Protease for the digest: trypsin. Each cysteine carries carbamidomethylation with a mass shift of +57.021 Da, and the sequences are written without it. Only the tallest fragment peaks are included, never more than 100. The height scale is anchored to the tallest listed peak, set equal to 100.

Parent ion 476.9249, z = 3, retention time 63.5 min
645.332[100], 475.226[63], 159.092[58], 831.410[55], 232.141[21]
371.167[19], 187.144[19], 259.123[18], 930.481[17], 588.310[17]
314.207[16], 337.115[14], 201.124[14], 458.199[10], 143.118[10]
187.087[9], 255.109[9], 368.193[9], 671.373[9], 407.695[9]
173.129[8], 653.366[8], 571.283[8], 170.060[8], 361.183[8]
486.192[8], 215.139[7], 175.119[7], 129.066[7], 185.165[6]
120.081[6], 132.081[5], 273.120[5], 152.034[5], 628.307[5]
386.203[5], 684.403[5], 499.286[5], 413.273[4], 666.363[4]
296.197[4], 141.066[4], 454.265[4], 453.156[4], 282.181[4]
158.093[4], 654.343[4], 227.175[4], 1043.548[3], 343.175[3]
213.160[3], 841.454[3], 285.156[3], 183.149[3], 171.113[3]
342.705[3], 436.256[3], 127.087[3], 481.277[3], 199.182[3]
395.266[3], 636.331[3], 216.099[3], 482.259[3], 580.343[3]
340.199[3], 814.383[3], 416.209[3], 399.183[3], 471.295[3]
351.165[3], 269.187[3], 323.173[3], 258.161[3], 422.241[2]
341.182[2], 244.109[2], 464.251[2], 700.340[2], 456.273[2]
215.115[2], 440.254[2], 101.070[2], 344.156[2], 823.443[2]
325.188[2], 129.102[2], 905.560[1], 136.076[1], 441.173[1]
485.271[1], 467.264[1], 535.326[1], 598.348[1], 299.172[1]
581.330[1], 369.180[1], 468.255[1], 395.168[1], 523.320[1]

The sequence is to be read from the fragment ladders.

Precursor m/z 476.9249, charge 3+, neutral mass 1427.753 Da.

y ladder as read from the C-terminus, with water plus a proton (19.018) as the base:
y1 175.119: +156.101 = R
y2 232.141: +57.022 = G
y3 361.183: +129.042 = E
y4 475.226: +114.043 = N
y5 588.310: +113.084 = L/I
y6 645.332: +57.022 = G
y7 831.410: +186.078 = W
y8 930.481: +99.071 = V
Difference between MH+ and the last y ion: 498.28 = an unassigned stretch

b series, N-terminal end first, starting from the mass of a proton (1.007):
b(n) 273.120: +272.113 = an unassigned stretch
b(n) 386.203: +113.083 = L/I
b(n) 499.286: +113.083 = L/I
b(n) 841.454: +342.168 = tentatively R + W, order unknown

So far the sequence reads (272.113 Da)LLVWGLNEGR, with masses in place of the unread parts. L stands for leucine or isoleucine, which have the same mass.

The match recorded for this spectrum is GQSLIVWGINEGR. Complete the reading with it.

GQS accounts for the 272.113 gap (calc. 272.112).
The whole peptide comes to 1427.752 Da, against 1427.753 measured.

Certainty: 98%
Ion assignments:
- 101.070: Imm-Q
- 143.118: internal GI-CO
- 158.093: a2
- 159.092: Imm-W
- 171.113: internal GI
- 173.129: internal SL-CO
- 175.119: y1
- 185.165: internal IV-CO
- 199.182: internal LI-CO
- 201.124: internal SL
- 213.160: internal IV
- 215.115: y2-NH3
- 216.099: internal QS
- 227.175: internal LI
- 232.141: y2
- 244.109: internal WG
- 255.109: b3-H2O
- 273.120: b3
- 285.156: internal GIN
- 296.197: internal SLI-H2O
- 314.207: internal SLI
- 323.173: y6++
- 343.175: y3-H2O
- 344.156: y3-NH3
- 361.183: y3
- 368.193: b4-H2O
- 369.180: b4-NH3
- 386.203: b4
- 407.695: y7-NH3++
- 413.273: internal SLIV
- 416.209: y7++
- 458.199: y4-NH3
- 471.295: a5
- 475.226: y4
- 481.277: b5-H2O
- 482.259: b5-NH3
- 499.286: b5
- 571.283: y5-NH3
- 580.343: b6-H2O
- 581.330: b6-NH3
- 588.310: y5
- 628.307: y6-NH3
- 645.332: y6
- 814.383: y7-NH3
- 823.443: b8-H2O
- 831.410: y7
- 841.454: b8
- 930.481: y8